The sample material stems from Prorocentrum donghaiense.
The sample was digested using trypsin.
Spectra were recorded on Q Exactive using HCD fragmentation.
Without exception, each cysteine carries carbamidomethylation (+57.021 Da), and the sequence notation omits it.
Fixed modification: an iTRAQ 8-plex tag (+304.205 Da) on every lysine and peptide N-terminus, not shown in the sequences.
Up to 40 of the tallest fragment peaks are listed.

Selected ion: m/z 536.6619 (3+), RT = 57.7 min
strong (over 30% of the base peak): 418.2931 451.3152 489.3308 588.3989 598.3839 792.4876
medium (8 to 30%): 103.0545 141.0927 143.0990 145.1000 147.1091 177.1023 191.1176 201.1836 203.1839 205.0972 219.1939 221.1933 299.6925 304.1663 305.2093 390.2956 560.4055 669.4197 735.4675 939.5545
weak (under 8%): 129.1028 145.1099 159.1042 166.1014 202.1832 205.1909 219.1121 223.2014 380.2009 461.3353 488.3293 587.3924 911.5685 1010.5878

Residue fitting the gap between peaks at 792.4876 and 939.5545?
Peak-to-peak difference 147.0669; matches phenylalanine (F), residue mass 147.0684.

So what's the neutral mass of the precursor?
1606.964 Da. Working: subtract the proton mass 1.00728 from the m/z, then multiply by 3.

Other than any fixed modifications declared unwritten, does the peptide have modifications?
Nope.

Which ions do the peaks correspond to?
internal FG-28 (177.10); internal FA-28 (191.12); internal FG (205.10); internal FA (219.11); y2^2 (299.69); internal VFG (304.17); tag ion (305.21); a1 (390.30); b1 (418.29); y1 (451.32); a2 (461.34); b2 (489.33); a3 (560.41); b3 (588.40); y2 (598.38); y3 (669.42); b4 (735.47); b5 (792.49); b6 (939.55); b7 (1010.59)

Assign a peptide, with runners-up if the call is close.
IAVFGFAFK
Chance of being right: 99%

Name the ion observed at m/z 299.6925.
m/z 299.6925 is due to y2^2, that is, the last 2 residues (FK), charge 2+.

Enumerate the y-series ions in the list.
y1, y2 and y3.

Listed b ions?
b1, b2, b3, b4, b5, b6 and b7.

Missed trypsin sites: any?
Count: 0.